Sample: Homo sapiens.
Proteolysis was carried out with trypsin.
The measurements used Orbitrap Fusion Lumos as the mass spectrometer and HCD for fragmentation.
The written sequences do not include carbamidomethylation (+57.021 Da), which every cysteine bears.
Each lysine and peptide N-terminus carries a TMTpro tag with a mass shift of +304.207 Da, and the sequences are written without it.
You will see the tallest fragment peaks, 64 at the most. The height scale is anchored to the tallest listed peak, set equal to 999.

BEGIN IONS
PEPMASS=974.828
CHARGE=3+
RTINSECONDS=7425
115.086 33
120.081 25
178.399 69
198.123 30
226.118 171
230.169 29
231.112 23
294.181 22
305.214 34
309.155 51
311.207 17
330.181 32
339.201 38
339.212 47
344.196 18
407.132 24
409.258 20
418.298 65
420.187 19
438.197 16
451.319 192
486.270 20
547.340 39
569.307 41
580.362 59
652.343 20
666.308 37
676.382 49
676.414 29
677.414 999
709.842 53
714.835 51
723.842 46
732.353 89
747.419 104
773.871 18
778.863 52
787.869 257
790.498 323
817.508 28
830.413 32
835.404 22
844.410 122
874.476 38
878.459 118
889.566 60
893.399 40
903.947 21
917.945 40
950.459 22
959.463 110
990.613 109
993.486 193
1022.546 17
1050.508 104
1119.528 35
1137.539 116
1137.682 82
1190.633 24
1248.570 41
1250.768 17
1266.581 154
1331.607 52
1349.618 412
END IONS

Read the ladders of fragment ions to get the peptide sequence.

The precursor's neutral mass is 2921.462 Da, given m/z 974.828 and charge 3+.

y series read C-terminus first; origin at water plus a proton (19.018):
y1 451.319: +432.301 = K(+304.21)
y2 580.362: +129.043 = E
y3 677.414: +97.052 = P
y4 790.498: +113.084 = L/I
y5 889.566: +99.068 = V
y6 990.613: +101.047 = T
y7 1137.682: +147.069 = F
y8 1250.768: +113.086 = L/I
Remainder from the last y ion to MH+: 1671.70 = an unread stretch

b ions, from the N-terminus, starting at a proton (1.007):
b1 418.298: +417.291 = L/I with the terminal +304.21
b2 547.340: +129.042 = E
b3 676.382: +129.042 = E
b4 747.419: +71.037 = A
b5 878.459: +131.040 = M
b6 993.486: +115.027 = D
b7 1050.508: +57.022 = G
b8 1137.539: +87.031 = S
b9 1266.581: +129.042 = E

b 1266.581 plus y 1250.768 differs from the neutral mass plus two protons by 406.13 = an unread stretch

That gives LEEAMDGSE[gap 406.13]LFTVLPEK; these steps do not settle the rest. I and L are not distinguished.

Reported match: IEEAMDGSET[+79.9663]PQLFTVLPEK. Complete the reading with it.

406.13: T[+79.9663]PQ, 406.125 by calculation
Its calculated mass is 2921.463 Da, and the precursor gives 2921.462.

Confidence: confident
Marked peaks: [(677.414, "y3"), (1349.618, "b10-H3PO4"), (790.498, "y4"), (993.486, "b6"), (451.319, "y1"), (226.118, "internal PQ"), (1266.581, "b9"), (878.459, "b5"), (1137.539, "b8"), (990.613, "y6"), (747.419, "b4"), (1050.508, "b7"), (1137.682, "y7"), (418.298, "b1"), (889.566, "y5"), (580.362, "y2"), (676.382, "b3"), (339.212, "y3++"), (1248.570, "b9-H2O"), (547.340, "b2"), (339.201, "internal PQL"), (1119.528, "b8-H2O"), (305.214, "tag ion"), (198.123, "internal PQ-CO"), (120.081, "immonium F"), (407.132, "internal T[+79.9663]PQ"), (486.270, "internal PQLF"), (1250.768, "y8")]